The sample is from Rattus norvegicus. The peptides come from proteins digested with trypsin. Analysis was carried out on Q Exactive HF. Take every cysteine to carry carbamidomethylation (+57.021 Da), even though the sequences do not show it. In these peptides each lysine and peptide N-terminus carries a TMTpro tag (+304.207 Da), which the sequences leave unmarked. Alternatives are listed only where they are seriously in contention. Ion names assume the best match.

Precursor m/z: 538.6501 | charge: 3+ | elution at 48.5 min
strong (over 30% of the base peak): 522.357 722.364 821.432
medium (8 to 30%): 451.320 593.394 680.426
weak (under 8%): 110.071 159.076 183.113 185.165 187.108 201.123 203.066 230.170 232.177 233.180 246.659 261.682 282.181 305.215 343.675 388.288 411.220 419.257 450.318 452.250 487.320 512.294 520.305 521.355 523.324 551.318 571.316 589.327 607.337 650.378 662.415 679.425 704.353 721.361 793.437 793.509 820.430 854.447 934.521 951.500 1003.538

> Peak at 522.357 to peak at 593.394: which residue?
A residue mass of 71.037, that of alanine (A), matches the observed gap of 71.037.

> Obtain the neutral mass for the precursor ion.
1612.928 Da, the result of (m/z minus 1.00728) times 3.

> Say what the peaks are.
451.320  y1 +K
522.357  y2 +A
261.682  y2++
593.394  y3 +A
680.426  y4 +S
793.509  y5 +I
419.257  b1 +N
520.305  b2 +T
607.337  b3 +S
722.364  b4 +D
821.432  b5 +V
934.521  b6 +I
662.415  y4-H2O
589.327  b3-H2O
704.353  b4-H2O
1003.538  b7-H2O
793.437  a5
159.076  internal SA
183.113  internal IS-H2O
201.123  internal IS
203.066  internal SD
305.215  whole tag

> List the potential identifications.
NTSDVISAAK
Confidence in the match: almost certain
Next best: -

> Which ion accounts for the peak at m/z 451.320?
The ion y1 gives the peak at m/z 451.320; it corresponds to the last residue (K), charge 1+.